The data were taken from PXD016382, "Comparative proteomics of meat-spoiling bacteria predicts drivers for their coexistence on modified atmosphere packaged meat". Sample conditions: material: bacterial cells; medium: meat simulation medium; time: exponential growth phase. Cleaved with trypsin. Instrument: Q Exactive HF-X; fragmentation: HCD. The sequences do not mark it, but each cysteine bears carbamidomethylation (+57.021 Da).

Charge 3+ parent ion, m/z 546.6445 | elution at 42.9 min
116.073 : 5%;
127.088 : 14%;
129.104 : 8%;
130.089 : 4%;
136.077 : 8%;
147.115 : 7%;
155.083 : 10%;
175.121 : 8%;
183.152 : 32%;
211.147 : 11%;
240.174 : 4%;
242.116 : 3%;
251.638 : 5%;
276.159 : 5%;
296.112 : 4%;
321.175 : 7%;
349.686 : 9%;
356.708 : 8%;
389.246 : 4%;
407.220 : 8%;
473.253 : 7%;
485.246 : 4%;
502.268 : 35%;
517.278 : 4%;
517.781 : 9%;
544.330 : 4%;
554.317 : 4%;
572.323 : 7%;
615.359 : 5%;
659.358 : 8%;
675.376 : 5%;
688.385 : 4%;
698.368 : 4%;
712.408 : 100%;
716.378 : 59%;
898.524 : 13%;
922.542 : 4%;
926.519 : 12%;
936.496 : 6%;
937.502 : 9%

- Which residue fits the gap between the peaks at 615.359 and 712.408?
  The spacing comes out at 97.049. That corresponds to proline (P), residue mass 97.053.

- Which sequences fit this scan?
  * RTGASVSGPIPLPTER, 99%

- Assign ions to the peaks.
  127.088 = int GP-CO, 155.083 = int GP, 175.121 = y1, 183.152 = int PI-CO, 211.147 = int PI, 242.116 = int SGP, 251.638 = y4^2+, 321.175 = b7-H2O^2+, 349.686 = b8-H2O^2+, 356.708 = y6^2+, 407.220 = b9^2+, 473.253 = b5, 485.246 = y4-NH3, 502.268 = y4, 544.330 = a6, 554.317 = b6-H2O, 572.323 = b6, 615.359 = y5, 659.358 = b7, 688.385 = a8, 698.368 = b8-H2O, 712.408 = y6, 716.378 = b8, 898.524 = a10, 922.542 = y8, 926.519 = b10